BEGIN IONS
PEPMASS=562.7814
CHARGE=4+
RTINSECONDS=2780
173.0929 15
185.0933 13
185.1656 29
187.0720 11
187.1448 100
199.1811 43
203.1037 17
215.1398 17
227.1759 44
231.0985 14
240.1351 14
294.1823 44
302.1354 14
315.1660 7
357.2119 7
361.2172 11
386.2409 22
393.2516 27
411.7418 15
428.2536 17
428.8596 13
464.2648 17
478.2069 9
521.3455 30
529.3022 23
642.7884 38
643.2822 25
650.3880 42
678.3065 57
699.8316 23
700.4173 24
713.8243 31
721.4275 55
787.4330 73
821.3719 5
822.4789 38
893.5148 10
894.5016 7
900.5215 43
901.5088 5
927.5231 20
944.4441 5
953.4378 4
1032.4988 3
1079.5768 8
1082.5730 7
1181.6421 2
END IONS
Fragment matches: 294.1823 y2 +FK; 393.2516 y3 +V; 521.3455 y4 +K; 650.3880 y5 +E; 721.4275 y6 +A; 361.2172 y6^2; 822.4789 y7 +T; 411.7418 y7^2; 893.5148 y8 +A; 1079.5768 y10 +DA; 953.4378 y18^2; 215.1398 b2 +TL; 529.3022 b5 +KGE; 642.7884 b12^2; 678.3065 b13^2 +A; 713.8243 b14^2 +A; 699.8316 y13-H2O^2; 944.4441 y18-H2O^2; 187.1448 a2; 173.0929 internal-AT; 185.0933 internal-TT-H2O; 187.0720 internal-GE; 203.1037 internal-TT; 231.0985 internal-ET; 302.1354 internal-TAE; 315.1660 internal-KGE; 357.2119 internal-EKV; 428.2536 internal-LKGE
Leading candidate: TLKGETTTEAVDAATAEKVFK and a calcium ion in place of two protons (+37.947 Da), position not fixed by the fragments [good]
Species: Streptococcus sp.

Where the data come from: The origin of the sample is Plasmodium falciparum 3D7. Conditions of this sample: strain: 3D7. The protein sample was treated with trypsin for digestion. The instrument was Q Exactive HF-X, and the fragmentation method was HCD.